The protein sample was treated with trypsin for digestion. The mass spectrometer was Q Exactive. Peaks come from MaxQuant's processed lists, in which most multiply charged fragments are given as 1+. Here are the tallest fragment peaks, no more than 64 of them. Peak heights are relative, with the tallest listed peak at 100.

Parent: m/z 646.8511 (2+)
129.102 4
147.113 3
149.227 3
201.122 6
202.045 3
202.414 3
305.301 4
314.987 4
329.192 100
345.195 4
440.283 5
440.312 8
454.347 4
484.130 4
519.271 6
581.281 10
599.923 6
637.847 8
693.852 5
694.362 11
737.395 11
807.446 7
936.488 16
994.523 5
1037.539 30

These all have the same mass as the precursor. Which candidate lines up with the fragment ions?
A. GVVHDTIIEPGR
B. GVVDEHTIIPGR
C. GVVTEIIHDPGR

Option C. Matches among the b and y ions: 3 for A, 3 for B and 7 for C.

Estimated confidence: very strong
Marked peaks: a2+ (129.10), VT internal (201.12), y3+ (329.19), y9++ (519.27), y5+ (581.28), prec-H2O++ (637.85), y6+ (694.36), y7+ (807.45), y8+ (936.49), y9+ (1037.54)